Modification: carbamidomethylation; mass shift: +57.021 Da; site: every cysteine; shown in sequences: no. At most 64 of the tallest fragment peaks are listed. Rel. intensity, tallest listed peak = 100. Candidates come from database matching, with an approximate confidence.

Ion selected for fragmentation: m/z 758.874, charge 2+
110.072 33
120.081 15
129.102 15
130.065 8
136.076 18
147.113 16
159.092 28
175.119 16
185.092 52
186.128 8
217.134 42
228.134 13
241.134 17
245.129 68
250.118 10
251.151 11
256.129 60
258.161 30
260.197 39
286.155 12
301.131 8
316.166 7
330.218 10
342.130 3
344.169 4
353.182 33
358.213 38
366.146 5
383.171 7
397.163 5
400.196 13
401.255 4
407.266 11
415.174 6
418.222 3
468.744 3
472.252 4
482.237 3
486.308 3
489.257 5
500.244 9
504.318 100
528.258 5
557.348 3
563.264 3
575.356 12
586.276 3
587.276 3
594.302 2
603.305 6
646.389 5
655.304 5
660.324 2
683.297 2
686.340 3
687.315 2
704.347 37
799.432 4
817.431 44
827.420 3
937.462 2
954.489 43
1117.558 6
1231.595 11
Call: WVNYHLTNAGWR
Estimated confidence: confident
PTMs: none; Elemental formula: C71H97N21O17; Explained intensity: 34%; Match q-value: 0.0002
Fragment annotation: 817.43: y_7, 954.49: y_8, 704.35: y_6, 110.07: H immonium, 258.16: a_2, 159.09: W immonium, 136.08: Y immonium, 175.12: y_1, 400.20: b_3, 286.16: b_2, 1231.60: y_10, 383.17: b_3-NH3, 603.31: y_5, 415.17: NYH internal, 1117.56: y_9, 489.26: y_4, 528.26: NYHL internal, 344.17: y_2-NH3, 563.26: b_4, 468.74: y_8-H2O++, 418.22: y_3, 686.34: y_6-H2O, 586.28: y_5-NH3, 687.32: y_6-NH3, 683.30: b_5-NH3, 937.46: y_8-NH3

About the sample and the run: Origin (species): Mus musculus. Recorded for this sample: material: small intestine-derived extracellular vesicles; treatment: high-fat diet; extract: ultracentrifugation and sucrose cushion EV pellet. Digestion protease: trypsin. Instrument used: Q Exactive HF.